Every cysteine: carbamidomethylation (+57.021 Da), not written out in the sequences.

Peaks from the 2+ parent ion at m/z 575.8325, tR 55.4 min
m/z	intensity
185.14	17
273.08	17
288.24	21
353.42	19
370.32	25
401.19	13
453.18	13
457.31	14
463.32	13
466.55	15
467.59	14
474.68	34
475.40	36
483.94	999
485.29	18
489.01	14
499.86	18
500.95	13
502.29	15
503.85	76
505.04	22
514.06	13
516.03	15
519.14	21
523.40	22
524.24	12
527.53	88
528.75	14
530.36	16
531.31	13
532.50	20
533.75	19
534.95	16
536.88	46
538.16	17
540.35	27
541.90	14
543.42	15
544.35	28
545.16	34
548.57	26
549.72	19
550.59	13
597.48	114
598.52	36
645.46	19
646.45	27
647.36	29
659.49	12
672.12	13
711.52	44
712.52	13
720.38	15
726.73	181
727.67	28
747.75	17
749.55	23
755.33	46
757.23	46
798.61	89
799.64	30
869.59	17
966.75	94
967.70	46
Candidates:
1) PSPASNPVIIR - very high
PTMs: none
Precursor mass error: -0.1 ppm
Explained intensity: 55%
Backbone bonds with an ion: 6 of 10
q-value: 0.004
Protein: Zona pellucida sperm-binding protein 3 (ZP3, P79762)
Position in protein: 132-142
Protein's organism: Gallus gallus
Measured neutral mass: 1149.650 Da
Specificity: one end was not made by the enzyme
Residues the ladder does not order: P3-A4, P7-I9, I10-R11
Matched peaks: 288.24: y2 | 597.48: y5 | 711.52: y6 | 798.61: y7 | 966.75: y9 | 483.94: y9++ | 527.53: y10++ | 598.52: y5 13C | 712.52: y6 13C | 799.64: y7 13C | 967.70: y9 13C

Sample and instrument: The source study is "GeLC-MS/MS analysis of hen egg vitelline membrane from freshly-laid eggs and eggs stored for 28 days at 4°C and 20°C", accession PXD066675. Origin (species): Gallus gallus. Conditions of this sample: strain: Lohmann Tradition laying hens; material: egg vitelline membrane; time: 28 days storage; treatment: storage at 20 °C. Enzyme: trypsin. MS used: LTQ Orbitrap Velos. Fragment tolerance: 0.5 m/z.